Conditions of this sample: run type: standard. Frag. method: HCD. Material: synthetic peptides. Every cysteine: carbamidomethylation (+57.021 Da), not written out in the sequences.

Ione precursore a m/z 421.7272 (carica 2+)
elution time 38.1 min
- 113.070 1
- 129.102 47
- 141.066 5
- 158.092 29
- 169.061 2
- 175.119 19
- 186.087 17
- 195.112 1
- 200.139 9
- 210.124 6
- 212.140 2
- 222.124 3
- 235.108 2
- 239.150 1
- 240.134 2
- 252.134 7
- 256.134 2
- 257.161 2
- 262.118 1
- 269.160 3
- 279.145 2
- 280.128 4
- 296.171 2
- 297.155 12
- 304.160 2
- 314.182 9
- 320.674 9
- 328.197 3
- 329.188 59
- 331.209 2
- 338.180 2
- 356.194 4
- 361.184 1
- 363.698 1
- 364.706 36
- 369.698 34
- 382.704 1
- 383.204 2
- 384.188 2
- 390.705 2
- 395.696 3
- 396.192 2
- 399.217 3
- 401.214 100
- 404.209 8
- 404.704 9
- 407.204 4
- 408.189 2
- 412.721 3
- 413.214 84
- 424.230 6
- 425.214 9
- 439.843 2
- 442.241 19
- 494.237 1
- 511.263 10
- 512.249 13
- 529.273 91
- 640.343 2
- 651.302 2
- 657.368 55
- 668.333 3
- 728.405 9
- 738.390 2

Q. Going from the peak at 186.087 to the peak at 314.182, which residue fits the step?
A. The spacing of 128.095 matches lysine (K), whose residue mass is 128.095.

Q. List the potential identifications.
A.
- NAKQPER [99%]

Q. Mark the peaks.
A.
175.119  y(1)
304.160  y(2)
401.214  y(3)
529.273  y(4)
657.368  y(5)
329.188  y(5)^2+
728.405  y(6)
364.706  y(6)^2+
186.087  b(2)
314.182  b(3)
442.241  b(4)
668.333  b(6)
383.204  y(3)-18
384.188  y(3)-17
511.263  y(4)-18
512.249  y(4)-17
256.134  y(4)-18^2+
640.343  y(5)-17
320.674  y(5)-17^2+
356.194  y(6)-17^2+
169.061  b(2)-17
296.171  b(3)-18
297.155  b(3)-17
424.230  b(4)-18
425.214  b(4)-17
158.092  a(2)
412.721  parent-18^2+
413.214  parent-17^2+
200.139  int(AK)
257.161  int(KQ)
328.197  int(AKQ)

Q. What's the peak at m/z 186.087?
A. m/z 186.087: b(2), the first 2 residues (NA), charge 1+.

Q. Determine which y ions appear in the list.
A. y1, y2, y3, y4, y5 and y6.